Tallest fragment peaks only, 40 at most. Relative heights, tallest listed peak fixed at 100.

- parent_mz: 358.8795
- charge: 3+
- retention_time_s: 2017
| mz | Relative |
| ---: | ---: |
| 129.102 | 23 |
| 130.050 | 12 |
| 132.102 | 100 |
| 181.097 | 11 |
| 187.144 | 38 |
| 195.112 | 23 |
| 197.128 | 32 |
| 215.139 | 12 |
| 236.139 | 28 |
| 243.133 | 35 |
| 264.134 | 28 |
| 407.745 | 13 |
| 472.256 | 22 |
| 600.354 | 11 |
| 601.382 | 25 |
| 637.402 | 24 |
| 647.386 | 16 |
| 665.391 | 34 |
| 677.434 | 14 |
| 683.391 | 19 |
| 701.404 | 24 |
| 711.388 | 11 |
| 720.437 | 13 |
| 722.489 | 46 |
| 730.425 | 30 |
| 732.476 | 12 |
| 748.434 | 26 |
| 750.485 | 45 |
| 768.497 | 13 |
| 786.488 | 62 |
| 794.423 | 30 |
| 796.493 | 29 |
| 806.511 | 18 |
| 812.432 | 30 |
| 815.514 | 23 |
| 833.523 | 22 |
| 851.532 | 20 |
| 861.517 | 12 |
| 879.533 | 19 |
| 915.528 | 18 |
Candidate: M[Oxidation]PKVKTIEL
How sure: confident, 99%
Lower-ranked matches: none
Modified residues: oxidation on M1 | Chemical formula: C48H87N11O14S | Theoretical neutral mass: 1073.6155 Da | Precursor mass error: +1.1 ppm | Intensity explained: 32% | Bond coverage: 5 of 8 | Protein match: Endoplasmic reticulum aminopeptidase 2 (ERAP2, Q6P179) | Protein's organism: Homo sapiens | Neutral mass: 1073.617 Da
What each peak is: 132.102 = y1; 181.097 = b2-CH4SO; 243.133 = y2-H2O; 407.745 = b7^2+; 472.256 = b4; 600.354 = b5; 637.402 = b6-CH4SO; 683.391 = b6-H2O; 701.404 = b6; 750.485 = b7-CH4SO; 879.533 = b8-CH4SO

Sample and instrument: The sample was obtained from Homo sapiens. Measurement was carried out with no protease digestion. Acquisition was done on Orbitrap Fusion Lumos.